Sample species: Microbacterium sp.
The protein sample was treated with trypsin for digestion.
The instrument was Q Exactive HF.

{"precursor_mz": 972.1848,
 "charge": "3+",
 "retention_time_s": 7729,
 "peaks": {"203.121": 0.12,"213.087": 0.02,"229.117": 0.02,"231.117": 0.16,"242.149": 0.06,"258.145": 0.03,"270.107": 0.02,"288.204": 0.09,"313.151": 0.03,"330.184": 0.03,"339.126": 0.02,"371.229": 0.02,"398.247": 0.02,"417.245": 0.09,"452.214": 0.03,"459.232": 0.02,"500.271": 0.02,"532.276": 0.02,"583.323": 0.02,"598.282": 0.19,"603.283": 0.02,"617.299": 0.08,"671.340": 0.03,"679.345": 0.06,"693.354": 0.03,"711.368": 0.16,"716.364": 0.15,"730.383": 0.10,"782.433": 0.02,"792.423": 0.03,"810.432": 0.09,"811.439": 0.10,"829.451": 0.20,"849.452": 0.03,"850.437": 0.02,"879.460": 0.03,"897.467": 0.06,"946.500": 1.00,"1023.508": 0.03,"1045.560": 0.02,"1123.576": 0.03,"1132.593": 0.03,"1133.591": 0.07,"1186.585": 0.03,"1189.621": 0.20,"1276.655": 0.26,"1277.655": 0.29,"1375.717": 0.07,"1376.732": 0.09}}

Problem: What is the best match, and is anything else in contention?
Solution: VMVESGLLPDGSLQLVSGSVPGLFDELR
Confidence in the match: 0.90
Other candidates: none found

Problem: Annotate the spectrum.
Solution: 946.500 = y8; 1277.655 = y12 13C; 1276.655 = y12; 829.451 = b8; 1189.621 = y11; 598.282 = int PDGSLQ; 231.117 = b2; 716.364 = b7; 203.121 = a2; 811.439 = b8-H2O; 417.245 = y3; 288.204 = y2; 1376.732 = y13 13C; 1375.717 = y13; 679.345 = y5; 242.149 = int LQ; 330.184 = b3; 849.452 = y7; 1132.593 = y10; 792.423 = y6; 1023.508 = b10-H2O; 258.145 = int SGL; 371.229 = int SGLL; 229.117 = int VE; 270.107 = int PDG; 603.283 = b6; 1045.560 = y9; 459.232 = b4; 213.087 = int PD; 532.276 = y4